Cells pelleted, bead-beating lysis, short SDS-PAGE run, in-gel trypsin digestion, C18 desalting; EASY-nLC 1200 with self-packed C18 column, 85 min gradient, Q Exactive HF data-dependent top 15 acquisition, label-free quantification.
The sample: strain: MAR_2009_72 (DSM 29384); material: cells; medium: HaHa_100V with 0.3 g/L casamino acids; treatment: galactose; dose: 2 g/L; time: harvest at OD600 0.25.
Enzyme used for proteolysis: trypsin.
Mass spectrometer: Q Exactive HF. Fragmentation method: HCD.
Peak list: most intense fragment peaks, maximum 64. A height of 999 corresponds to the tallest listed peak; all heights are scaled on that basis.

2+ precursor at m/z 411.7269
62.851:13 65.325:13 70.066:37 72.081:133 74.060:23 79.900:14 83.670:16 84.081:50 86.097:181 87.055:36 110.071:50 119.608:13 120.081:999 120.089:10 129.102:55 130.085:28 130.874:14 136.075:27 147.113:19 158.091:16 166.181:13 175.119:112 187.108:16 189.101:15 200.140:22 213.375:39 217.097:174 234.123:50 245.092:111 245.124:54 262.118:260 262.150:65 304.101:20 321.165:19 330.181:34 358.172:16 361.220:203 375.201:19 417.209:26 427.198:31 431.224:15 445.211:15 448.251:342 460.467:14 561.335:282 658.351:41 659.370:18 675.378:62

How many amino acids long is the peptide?
It has 7 residues.

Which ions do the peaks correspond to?
72.08,imm V
86.10,imm L/I
87.06,imm N
120.08,imm F
158.09,y1-NH3
175.12,y1
187.11,SV internal
234.12,a2
245.09,b2-NH3
245.12,y2-NH3
262.12,b2
262.15,y2
358.17,b3-NH3
361.22,y3
375.20,b3
431.22,y4-NH3
445.21,b4-NH3
448.25,y4
561.34,y5
658.35,y6-NH3
675.38,y6

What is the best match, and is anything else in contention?
1. FNLSVSR	99%

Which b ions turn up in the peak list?
b2 and b3.